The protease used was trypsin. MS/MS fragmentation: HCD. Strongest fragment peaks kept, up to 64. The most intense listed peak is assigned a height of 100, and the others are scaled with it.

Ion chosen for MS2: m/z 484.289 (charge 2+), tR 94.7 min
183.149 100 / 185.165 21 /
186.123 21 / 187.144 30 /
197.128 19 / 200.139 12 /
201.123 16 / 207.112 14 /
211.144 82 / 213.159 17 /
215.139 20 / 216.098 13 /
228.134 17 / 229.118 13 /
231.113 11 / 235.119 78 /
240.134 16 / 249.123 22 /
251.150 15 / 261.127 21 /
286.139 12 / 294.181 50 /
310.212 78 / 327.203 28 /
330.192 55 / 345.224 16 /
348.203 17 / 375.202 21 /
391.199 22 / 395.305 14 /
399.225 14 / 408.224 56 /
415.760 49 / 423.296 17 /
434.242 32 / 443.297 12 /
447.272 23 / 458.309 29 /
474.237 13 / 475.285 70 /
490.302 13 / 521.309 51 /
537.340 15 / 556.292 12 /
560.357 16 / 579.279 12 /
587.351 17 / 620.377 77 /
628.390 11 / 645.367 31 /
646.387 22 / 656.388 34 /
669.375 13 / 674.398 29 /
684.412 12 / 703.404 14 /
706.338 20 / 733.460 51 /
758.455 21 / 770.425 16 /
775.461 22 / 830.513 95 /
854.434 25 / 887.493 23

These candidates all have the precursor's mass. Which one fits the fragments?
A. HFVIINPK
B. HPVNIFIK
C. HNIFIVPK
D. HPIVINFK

Choice D, HPIVINFK. b and y ions that find a matching peak: 2 for A, 4 for B, 2 for C and 12 for D.

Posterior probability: 0.99
Explained peaks:
  183.15 int PI-CO
  185.17 int IV-CO
  200.14 int IN-CO
  211.14 int PI
  213.16 int IV
  228.13 int IN
  235.12 b2
  294.18 y2
  310.21 int PIV
  327.20 int VIN
  330.19 b3-H2O
  348.20 b3
  375.20 int INF
  391.20 y3-NH3
  408.22 y3
  415.76 y7^2+
  423.30 int PIVI
  447.27 b4
  475.29 p-H2O^2+
  521.31 y4
  537.34 int PIVIN
  560.36 b5
  620.38 y5
  656.39 b6-H2O
  674.40 b6
  684.41 int PIVINF
  733.46 y6
  830.51 y7